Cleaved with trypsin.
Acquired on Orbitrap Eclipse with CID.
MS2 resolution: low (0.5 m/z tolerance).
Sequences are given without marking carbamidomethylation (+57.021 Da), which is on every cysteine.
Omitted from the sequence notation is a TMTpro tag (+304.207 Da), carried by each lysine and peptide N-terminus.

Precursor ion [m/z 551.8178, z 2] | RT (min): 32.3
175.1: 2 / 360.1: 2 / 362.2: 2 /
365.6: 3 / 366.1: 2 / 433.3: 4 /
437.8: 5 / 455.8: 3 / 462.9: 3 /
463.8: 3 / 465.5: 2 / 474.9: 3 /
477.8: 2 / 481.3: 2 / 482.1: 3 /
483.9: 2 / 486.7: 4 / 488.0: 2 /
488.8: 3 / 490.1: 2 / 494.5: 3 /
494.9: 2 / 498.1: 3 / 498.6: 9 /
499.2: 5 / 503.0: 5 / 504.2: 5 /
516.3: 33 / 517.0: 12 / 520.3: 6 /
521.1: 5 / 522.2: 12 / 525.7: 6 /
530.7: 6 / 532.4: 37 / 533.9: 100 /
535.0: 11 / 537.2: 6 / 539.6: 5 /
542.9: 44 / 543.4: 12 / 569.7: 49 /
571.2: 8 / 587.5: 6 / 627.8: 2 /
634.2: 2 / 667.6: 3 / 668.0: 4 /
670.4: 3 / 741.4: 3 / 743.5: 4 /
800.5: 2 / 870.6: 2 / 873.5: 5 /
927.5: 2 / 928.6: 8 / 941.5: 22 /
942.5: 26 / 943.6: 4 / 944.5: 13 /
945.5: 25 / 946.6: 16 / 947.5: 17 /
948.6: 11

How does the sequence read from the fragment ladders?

Precursor m/z 551.8178 at 2+ works out to 1101.621 Da neutral mass.

y series from the C-terminal end, starting value H2O + H+ (19.018):
y1 175.1: +156.1 = R
y? 571.2: +396.1 = unidentified residues
y? 670.4: +99.2 = V
y? 741.4: +71.0 = A
Final y -> MH+: 361.2 = G with the terminal +304.21

For the b series, read from the N-terminus and start from a proton (1.007):
b1 362.2: +361.2 = G with the terminal +304.21
b2 433.3: +71.1 = A
b3 532.4: +99.1 = V
b5 743.5: +211.1 = tentatively N + P, order unknown
b6 800.5: +57.0 = G
b7 928.6: +128.1 = Q
From the end of the b ladder to the whole peptide (MH+, less water): 156.0 = R

So far the sequence reads GAV{211.1}GQR, with masses in place of the unread parts.

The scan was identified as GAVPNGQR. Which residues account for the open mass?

211.1 Da is PN, whose residues add up to 211.096.
Whole peptide: calculated 1101.622 Da, measured 1101.621.

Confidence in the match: 0.99
Annotation: 175.1 is y1; 362.2 is b1; 433.3 is b2; 532.4 is b3; 542.9 is precursor-H2O 2+; 571.2 is y5; 670.4 is y6; 741.4 is y7; 743.5 is b5; 800.5 is b6; 928.6 is b7